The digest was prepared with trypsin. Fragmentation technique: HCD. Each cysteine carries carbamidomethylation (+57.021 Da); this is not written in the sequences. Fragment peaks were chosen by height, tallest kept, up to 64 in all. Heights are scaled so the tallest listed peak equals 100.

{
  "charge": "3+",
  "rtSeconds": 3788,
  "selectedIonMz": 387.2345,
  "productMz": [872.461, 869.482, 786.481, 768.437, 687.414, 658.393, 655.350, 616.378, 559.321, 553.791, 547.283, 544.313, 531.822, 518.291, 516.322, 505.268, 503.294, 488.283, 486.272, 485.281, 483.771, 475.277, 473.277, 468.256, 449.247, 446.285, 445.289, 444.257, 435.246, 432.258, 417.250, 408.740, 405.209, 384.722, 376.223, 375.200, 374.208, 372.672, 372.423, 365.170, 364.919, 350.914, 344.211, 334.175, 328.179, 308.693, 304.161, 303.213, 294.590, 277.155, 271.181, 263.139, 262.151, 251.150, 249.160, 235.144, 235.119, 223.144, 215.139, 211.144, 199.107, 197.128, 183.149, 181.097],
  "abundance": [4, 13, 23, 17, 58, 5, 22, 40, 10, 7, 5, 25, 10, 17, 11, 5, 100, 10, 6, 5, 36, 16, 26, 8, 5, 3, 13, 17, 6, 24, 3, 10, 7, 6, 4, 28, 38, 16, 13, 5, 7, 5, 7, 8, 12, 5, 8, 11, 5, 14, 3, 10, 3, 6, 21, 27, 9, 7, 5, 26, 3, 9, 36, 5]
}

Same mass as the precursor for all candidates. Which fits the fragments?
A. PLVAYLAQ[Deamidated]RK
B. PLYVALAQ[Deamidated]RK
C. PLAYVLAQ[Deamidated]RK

Answer: B

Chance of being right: 99%
Peaks accounted for: 303.213 (y_2); 432.258 (y_3); 503.294 (y_4); 616.378 (y_5); 308.693 (y_5++); 687.414 (y_6); 344.211 (y_6++); 786.481 (y_7); 475.277 (y_8++); 531.822 (y_9++); 211.144 (b_2); 374.208 (b_3); 473.277 (b_4); 544.313 (b_5); 485.281 (y_4-H2O); 486.272 (y_4-NH3); 183.149 (a_2); 516.322 (a_5); 235.144 (int YV-CO); 249.160 (int LY-CO); 263.139 (int YV); 277.155 (int LY); 334.175 (int YVA); 376.223 (int LYV)